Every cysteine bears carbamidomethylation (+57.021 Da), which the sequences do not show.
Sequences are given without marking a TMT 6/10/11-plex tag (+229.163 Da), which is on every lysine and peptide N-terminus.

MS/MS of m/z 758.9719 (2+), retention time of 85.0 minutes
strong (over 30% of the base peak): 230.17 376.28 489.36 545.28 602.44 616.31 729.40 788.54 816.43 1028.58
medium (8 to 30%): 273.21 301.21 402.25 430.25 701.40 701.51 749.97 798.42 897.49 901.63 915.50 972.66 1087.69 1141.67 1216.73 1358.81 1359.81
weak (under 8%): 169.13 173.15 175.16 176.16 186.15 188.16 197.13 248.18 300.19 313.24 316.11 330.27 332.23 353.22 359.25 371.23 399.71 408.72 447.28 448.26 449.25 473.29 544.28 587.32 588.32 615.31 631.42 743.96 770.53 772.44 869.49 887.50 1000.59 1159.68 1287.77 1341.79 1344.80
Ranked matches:
- AEDAISVLLK 99%
Modifications: only the fixed ones | Formula: C63[13C]8H123N13[15N]2O20 | Mass error: +1.0 ppm | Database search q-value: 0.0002 | Protein match: Hook homolog 3 (Drosophila) (Hook3, Q5BKS5) | Position in protein: 538-547 | Observed mass: 1515.929 Da | Residues the ladder does not order: none
Fragment assignments: 376.28 y1+; 489.36 y2+; 602.44 y3+; 701.51 y4+; 788.54 y5+; 901.63 y6+; 972.66 y7+; 1087.69 y8+; 1216.73 y9+; 301.21 b1+; 430.25 b2+; 545.28 b3+; 616.31 b4+; 729.40 b5+; 816.43 b6+; 915.50 b7+; 1028.58 b8+; 1141.67 b9+; 359.25 y1-NH3+; 770.53 y5-H2O+; 798.42 b6-H2O+; 897.49 b7-H2O+; 273.21 a1+; 402.25 a2+; 588.32 a4+; 701.40 a5+; 887.50 a7+; 1000.59 a8+; 749.97 prec-H2O++; 300.19 int. ISV; 316.11 int. EDA; 371.23 int. AISV; 230.17 intact tag

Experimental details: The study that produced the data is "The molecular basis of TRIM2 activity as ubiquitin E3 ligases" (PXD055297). The study's record names Homo sapiens and Mus musculus. Experimental condition: method: TMT isobaric labelling, high pH reversed-phase fractionation, nanoLC-MS/MS DDA; fraction: fraction 3. Proteins were digested with trypsin. The data were collected using HCD fragmentation.